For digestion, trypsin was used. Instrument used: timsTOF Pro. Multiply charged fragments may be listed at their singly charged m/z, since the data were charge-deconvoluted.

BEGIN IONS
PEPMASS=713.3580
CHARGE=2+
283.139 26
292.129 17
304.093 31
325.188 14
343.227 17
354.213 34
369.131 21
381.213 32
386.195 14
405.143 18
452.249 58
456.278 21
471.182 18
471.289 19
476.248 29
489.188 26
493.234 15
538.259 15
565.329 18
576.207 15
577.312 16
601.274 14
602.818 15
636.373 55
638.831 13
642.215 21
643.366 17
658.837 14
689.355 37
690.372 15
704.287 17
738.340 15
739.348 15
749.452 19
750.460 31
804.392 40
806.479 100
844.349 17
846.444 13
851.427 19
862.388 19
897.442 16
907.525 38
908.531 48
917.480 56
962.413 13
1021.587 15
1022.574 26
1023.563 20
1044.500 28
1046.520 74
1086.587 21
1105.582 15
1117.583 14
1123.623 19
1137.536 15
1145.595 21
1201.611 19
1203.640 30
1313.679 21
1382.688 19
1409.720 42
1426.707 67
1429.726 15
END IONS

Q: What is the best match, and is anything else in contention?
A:
  MGDTNTGLALAYAK	0.99

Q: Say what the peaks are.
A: y8 (806.479), y4 (452.249), y6 (636.373), y9 (907.525), y3 (381.213), b3 (304.093), y7 (749.452), b4 (405.143), y5 (565.329), b9-17 (844.349), y11-17 (1105.582), y10 (1021.587), y13-18^2 (638.831)

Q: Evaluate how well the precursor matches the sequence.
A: The mass error is +3.1 ppm, as the calculated m/z is 713.3558.

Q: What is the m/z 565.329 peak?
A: At m/z 565.329 the ion is y5, which denotes the last 5 residues (LAYAK), charge 1+.